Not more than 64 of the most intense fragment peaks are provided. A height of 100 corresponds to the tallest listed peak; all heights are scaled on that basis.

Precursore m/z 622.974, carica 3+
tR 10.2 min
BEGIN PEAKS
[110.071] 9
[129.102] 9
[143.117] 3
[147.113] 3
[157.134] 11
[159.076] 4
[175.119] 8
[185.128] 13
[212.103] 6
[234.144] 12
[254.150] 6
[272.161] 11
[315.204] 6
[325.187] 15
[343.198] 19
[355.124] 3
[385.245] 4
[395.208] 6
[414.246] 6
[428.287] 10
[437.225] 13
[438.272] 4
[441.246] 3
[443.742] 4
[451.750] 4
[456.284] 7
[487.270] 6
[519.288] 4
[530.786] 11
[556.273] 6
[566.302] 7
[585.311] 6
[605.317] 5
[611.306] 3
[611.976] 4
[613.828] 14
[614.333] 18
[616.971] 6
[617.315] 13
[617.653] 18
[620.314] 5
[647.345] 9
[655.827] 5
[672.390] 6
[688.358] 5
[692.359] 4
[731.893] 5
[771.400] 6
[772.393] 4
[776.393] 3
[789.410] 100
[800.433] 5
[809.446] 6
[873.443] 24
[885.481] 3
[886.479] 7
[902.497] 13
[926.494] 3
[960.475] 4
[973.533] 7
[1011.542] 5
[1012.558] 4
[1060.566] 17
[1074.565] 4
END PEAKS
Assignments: 873.443 y8 | 437.225 y8++ | 110.071 imm H | 175.119 y1 | 616.971 parent-H2O+++ | 655.827 y13++ | 620.314 y12++ | 159.076 a2 | 355.124 b4-H2O | 611.306 y12-H2O++
Peptide candidates:
1. EGADAIAHGATGKGNDQVR	toss-up, 60%
2. other	toss-up, 40%
Apparently also in the isolation window: LASALPSQKDSK, 2+, precursor 622.85. Ions: 147.113 y1 | 185.128 b2 | 234.144 y2 | 272.161 b3 | 343.198 b4 | 605.317 y5 | 789.410 y7 | 1011.542 b10

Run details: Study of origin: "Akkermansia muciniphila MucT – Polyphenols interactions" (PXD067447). The sample originates from Akkermansia muciniphila ATCC BAA-835. Sample conditions: strain: MucT (ATCC BAA-835); material: cells; medium: basal medium; treatment: vehicle control; time: 21 h. Enzymatic digestion was performed using trypsin. Instrument and fragmentation method: Orbitrap Exploris 480, HCD.